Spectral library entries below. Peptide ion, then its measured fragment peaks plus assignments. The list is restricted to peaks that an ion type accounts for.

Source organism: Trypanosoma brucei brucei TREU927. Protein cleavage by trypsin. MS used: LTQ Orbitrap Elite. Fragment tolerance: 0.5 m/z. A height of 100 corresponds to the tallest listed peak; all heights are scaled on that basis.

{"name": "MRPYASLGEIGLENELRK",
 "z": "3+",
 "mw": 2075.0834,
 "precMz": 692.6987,
 "moz": [271.20, 288.20, 451.32, 479.97, 503.32, 536.44, 588.43, 629.40, 659.51, 771.42, 788.51, 830.87, 895.33, 958.59, 959.65, 965.77, 1005.52, 1006.59, 1118.73, 1175.68],
 "RelativeIntensity": [22, 19, 20, 27, 23, 46, 23, 18, 29, 20, 76, 25, 71, 100, 32, 68, 95, 40, 18, 19],
 "annotation": ["b2-NH3", "b2", "y7++", "y8++", "b9++", "y9++", "b11++", "y11++", "y5", "y6-NH3", "y6", "b15++", "y16++", "y8", "y8 iso1", "b17++", "b9", "b9 iso1", "b10", "b11"]}
Est. probability: 99%

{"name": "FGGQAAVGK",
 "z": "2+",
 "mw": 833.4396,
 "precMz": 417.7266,
 "moz": [129.08, 177.11, 186.07, 204.05, 262.12, 285.19, 303.25, 373.07, 374.22, 390.23, 445.27, 446.32, 515.29, 532.32, 573.37, 613.34, 630.33, 687.45],
 "RelativeIntensity": [13, 30, 13, 92, 18, 13, 37, 9, 20, 35, 62, 15, 16, 20, 17, 9, 100, 64],
 "annotation": ["y1-H2O", "a2", "y2-H2O", "y2", "b3", "y3-H2O", "y3", "b4-NH3", "y4", "b4", "y5", "y5 iso1", "b6-NH3", "b6", "y6", "b7-H2O or y7-NH3", "y7", "y8"]}
Est. probability: 99%

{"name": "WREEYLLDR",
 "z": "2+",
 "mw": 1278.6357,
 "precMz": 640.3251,
 "moz": [273.10, 326.20, 343.11, 444.30, 472.18, 516.34, 547.26, 573.42, 601.31, 631.59, 679.38, 680.38, 764.32, 808.50, 809.57, 877.52, 878.50, 919.50, 937.51, 938.58, 990.56, 991.54, 1105.55, 1106.59],
 "RelativeIntensity": [8, 17, 16, 9, 8, 11, 9, 7, 36, 51, 28, 16, 12, 17, 7, 20, 10, 9, 48, 16, 19, 13, 100, 58],
 "annotation": ["y2-NH3", "b2-NH3", "b2", "a3", "b3", "y4", "y8++", "a4", "b4", "parent-H2O++", "y5", "y5 iso1", "b5", "y6", "y6 iso1", "b6", "b6 iso1", "y7-H2O", "y7", "y7 iso1", "b7", "b7 iso1", "b8", "b8 iso1"]}
Est. probability: 99%